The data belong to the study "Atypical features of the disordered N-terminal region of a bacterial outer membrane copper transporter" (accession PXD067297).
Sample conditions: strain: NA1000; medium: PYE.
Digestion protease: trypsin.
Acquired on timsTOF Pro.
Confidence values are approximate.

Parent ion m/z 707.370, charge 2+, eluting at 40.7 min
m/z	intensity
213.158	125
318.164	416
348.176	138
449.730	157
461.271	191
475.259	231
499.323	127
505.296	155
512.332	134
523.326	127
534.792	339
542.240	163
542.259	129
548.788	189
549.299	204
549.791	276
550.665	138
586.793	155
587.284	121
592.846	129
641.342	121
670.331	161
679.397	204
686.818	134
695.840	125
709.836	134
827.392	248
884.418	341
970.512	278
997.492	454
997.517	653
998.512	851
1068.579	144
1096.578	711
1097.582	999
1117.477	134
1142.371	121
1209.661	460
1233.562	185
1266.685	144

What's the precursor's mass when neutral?
Evaluating 2 × (m/z − 1.00728) gives 1412.725 Da.

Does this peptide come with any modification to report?
No reportable modification.

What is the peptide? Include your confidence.
* GVFIDHGTGIVIGE | very high

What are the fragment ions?
y3 (318.164); b11^2 (548.788); b8 (827.392); b9 (884.418); y10 (997.492); b10 (997.517); a11 (1068.579); b11 (1096.578); b12 (1209.661); b13 (1266.685)